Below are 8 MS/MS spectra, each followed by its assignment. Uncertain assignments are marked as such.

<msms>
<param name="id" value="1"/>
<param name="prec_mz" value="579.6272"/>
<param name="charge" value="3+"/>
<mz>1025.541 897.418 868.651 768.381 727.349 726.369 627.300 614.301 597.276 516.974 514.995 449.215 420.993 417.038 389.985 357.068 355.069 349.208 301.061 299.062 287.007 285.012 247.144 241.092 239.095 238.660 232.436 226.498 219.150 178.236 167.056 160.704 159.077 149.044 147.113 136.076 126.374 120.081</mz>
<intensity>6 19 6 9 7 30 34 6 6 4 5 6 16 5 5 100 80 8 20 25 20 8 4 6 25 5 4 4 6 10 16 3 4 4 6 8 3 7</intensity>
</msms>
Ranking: {"KAHNYPGEIVYDTTK via the M+1 peak": "secure, 99%"}
Intensity explained: 24%
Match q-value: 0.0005
Protein: GDP-L-fucose synthase (LOC113496554, A0A7E5VTE8)
Explained peaks:
* 627.300 = y5
* 726.369 = y6
* 897.418 = b8
* 768.381 = b7
* 349.208 = y3
* 136.076 = immonium Y
* 147.113 = y1
* 597.276 = b5-NH3
* 449.215 = b8++
* 614.301 = b5

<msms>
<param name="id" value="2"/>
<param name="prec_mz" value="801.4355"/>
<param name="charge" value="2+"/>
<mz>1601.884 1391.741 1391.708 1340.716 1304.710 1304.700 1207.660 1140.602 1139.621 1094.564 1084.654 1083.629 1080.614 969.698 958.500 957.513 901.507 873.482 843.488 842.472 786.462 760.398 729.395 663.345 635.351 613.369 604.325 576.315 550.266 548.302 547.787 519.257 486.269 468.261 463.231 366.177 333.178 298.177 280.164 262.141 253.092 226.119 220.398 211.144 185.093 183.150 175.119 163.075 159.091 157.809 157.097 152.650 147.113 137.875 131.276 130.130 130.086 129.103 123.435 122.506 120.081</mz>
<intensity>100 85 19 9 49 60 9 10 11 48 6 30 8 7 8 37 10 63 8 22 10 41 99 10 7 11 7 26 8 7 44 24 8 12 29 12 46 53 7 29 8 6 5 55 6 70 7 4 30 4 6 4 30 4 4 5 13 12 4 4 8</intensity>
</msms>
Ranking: {"PISPLHDIPLWADK": "secure, 99%"}
Intensity explained: 74%
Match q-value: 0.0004
Explained peaks:
* 729.395 = y6
* 1391.741 = y12
* 183.150 = a2
* 873.482 = b8
* 1304.700 = y11
* 211.144 = b2
* 298.177 = b3
* 1094.564 = y9
* 333.178 = y3
* 547.787 = y9++
* 760.398 = b7
* 957.513 = y8
* 147.113 = y1
* 159.091 = immonium W
* 1083.629 = b10
* 463.231 = int PLHD
* 262.141 = y2
* 576.315 = int PLHDI
* 519.257 = y4
* 842.472 = y7
* 130.086 = y1-NH3
* 129.103 = y1-H2O
* 366.177 = int LHD
* 468.261 = int PLWA
* 1207.660 = y10
* 253.092 = int HD
* 280.164 = b3-H2O
* 604.325 = y10++
* 635.351 = b11++
* 157.097 = int SP-CO
* 185.093 = int SP

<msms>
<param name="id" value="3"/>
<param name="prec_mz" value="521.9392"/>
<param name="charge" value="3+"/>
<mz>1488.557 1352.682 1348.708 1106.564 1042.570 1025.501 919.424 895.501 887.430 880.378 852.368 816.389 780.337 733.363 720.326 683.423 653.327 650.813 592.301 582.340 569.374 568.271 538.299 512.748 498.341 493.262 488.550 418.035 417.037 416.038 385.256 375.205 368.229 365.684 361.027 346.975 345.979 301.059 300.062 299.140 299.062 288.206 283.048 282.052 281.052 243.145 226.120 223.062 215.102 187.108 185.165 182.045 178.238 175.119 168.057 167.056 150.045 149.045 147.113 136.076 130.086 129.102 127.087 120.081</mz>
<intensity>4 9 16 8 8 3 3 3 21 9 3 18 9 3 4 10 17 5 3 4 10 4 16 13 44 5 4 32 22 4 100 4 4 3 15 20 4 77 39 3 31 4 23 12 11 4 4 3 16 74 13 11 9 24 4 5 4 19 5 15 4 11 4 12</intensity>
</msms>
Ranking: {"DVNKFEM[Oxidation]NAIPLR via the M+1 peak": "secure, 99%"}
Intensity explained: 40%
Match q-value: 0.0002
Protein: 28S ribosomal protein S14, mitochondrial (LOC113492911, A0A7E5VDQ9)
Explained peaks:
* 385.256 = y3
* 187.108 = a2
* 498.341 = y4
* 175.119 = y1
* 816.389 = b7-CH4SO
* 1348.708 = y11
* 215.102 = b2
* 120.081 = immonium F
* 569.374 = y5
* 683.423 = y6
* 880.378 = b7
* 1042.570 = y9-CH4SO
* 1106.564 = y9
* 368.229 = y3-NH3
* 288.206 = y2
* 895.501 = y8-CH4SO
* 733.363 = b6

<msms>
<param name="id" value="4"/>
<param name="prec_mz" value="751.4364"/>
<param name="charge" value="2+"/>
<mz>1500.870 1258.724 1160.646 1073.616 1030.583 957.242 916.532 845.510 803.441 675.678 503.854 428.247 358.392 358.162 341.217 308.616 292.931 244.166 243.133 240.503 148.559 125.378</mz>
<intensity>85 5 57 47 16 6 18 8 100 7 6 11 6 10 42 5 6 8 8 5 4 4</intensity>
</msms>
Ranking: {"FAIRPLFLDSPPK via the M+1 peak": "secure, 99%"}
Intensity explained: 63%
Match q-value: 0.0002
Protein: Lysophospholipid acyltransferase 1 (LOC113491977, A0A7E5V9Q7)
Explained peaks:
* 803.441 = y7
* 1160.646 = b10
* 1073.616 = b9
* 341.217 = y3
* 916.532 = y8
* 428.247 = y4
* 244.166 = y2
* 845.510 = b7

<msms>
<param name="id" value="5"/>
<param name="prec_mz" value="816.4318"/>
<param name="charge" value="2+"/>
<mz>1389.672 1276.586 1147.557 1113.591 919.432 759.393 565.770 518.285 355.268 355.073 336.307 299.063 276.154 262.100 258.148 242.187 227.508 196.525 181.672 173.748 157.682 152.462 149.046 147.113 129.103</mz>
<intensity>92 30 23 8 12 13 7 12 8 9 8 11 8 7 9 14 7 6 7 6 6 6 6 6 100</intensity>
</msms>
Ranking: {"IKLEDLNSAEIEEK via the M+1 peak": "secure, 99%"}
Intensity explained: 81%
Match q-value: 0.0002
Protein: Uncharacterized protein LOC113503913 isoform X1 (LOC113503913, A0A7E5WM65)
Explained peaks:
* 129.103 = y1-H2O
* 1389.672 = y12
* 1276.586 = y11
* 1147.557 = y10
* 242.187 = b2
* 759.393 = y13++
* 518.285 = y4
* 919.432 = y8
* 258.148 = y2-H2O
* 355.268 = b3
* 1113.591 = b10
* 276.154 = y2
* 565.770 = y10-NH3++
* 147.113 = y1

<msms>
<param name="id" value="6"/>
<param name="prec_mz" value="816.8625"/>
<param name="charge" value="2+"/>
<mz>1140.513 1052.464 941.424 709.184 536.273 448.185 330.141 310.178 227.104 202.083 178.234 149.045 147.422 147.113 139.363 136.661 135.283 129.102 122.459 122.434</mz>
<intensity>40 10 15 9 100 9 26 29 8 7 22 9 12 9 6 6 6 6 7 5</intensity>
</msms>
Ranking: {"SNQYAQEFEPEYK": "secure, 99%"}
Intensity explained: 73%
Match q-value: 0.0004
Explained peaks:
* 536.273 = y4
* 1140.513 = y9
* 310.178 = y2
* 330.141 = b3
* 941.424 = y7
* 1052.464 = y8-NH3
* 147.113 = y1
* 227.104 = int EP
* 202.083 = b2
* 129.102 = y1-H2O

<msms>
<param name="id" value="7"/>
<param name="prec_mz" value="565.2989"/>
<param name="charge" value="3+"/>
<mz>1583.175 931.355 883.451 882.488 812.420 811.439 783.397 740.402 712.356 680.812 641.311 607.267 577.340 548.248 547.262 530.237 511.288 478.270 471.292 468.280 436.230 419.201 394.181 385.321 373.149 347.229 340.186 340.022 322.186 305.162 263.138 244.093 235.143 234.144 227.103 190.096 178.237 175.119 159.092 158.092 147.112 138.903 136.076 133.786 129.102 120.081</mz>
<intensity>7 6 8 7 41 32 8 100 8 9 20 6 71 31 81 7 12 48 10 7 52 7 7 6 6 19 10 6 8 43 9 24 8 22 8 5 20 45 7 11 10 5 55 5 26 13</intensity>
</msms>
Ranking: unknown

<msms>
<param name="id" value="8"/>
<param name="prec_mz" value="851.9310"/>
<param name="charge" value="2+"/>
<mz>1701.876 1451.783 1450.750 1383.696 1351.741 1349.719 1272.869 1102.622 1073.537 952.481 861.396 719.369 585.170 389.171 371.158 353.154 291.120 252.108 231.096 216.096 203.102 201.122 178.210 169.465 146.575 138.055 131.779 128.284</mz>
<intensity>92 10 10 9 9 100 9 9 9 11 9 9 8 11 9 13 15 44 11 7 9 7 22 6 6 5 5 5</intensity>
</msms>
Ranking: {"HNTPFSSVLFSAAPAR via the M+1 peak": "outside chance, 30%", "HN[Deamidated]TPFSSVLFSAAPAR": "outside chance, 5%"}
Deamidation and a 13C precursor both add about 1 Da.
Explained peaks (first sequence):
* 1349.719 = y13
* 1701.876 = precursor
* 252.108 = b2
* 353.154 = b3
* 1450.750 = y14

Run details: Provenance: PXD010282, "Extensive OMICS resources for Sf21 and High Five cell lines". Species listed for the study: Spodoptera frugiperda and Trichoplusia ni. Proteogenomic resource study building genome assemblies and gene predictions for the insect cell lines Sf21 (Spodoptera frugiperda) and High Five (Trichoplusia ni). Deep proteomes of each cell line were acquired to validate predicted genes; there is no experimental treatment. Digestion: trypsin. Note that fragments of known charge are reported as if singly charged.